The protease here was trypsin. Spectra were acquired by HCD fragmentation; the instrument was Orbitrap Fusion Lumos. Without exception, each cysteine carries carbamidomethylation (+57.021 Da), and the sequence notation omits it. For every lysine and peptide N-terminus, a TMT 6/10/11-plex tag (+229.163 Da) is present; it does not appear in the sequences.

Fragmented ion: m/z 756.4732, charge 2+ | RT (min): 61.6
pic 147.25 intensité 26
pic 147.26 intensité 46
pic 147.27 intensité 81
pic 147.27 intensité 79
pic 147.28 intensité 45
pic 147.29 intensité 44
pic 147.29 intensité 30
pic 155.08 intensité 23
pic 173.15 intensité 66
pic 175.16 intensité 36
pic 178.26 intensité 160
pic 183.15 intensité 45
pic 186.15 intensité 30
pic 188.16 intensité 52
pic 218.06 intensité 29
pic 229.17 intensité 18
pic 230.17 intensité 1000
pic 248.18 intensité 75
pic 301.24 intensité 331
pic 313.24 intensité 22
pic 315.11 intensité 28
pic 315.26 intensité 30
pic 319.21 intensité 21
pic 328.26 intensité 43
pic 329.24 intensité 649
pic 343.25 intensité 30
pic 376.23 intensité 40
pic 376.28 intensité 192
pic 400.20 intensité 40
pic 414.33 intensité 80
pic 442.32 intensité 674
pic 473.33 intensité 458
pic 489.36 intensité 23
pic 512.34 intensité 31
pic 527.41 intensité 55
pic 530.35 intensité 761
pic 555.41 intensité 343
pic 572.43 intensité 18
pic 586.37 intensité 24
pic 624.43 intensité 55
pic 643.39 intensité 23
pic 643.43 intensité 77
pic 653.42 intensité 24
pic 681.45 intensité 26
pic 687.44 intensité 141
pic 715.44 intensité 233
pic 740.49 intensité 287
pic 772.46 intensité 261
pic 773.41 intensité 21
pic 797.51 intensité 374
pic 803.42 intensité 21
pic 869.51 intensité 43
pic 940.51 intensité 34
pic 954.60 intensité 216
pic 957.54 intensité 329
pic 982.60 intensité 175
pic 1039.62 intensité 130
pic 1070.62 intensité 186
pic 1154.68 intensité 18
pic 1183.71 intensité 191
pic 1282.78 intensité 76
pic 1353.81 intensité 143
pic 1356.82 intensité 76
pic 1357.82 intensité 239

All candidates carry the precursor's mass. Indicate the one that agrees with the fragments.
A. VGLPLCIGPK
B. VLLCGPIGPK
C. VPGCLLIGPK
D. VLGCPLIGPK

Result: B, VLLCGPIGPK. In terms of matched b and y ions, the counts are 9 for A, 17 for B, 9 for C and 11 for D.

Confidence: 99%
Ions assigned:
  155.08 internal GP
  218.06 internal CG
  230.17 whole tag
  301.24 a(1)
  315.11 internal CGP
  329.24 b(1)
  376.28 y(1)
  414.33 a(2)
  442.32 b(2)
  473.33 y(2)
  512.34 y(3)-H2O
  527.41 a(3)
  530.35 y(3)
  555.41 b(3)
  643.43 y(4)
  687.44 a(4)
  715.44 b(4)
  740.49 y(5)
  772.46 b(5)
  797.51 y(6)
  869.51 b(6)
  940.51 y(7)-NH3
  954.60 a(7)
  957.54 y(7)
  982.60 b(7)
  1039.62 b(8)
  1070.62 y(8)
  1183.71 y(9)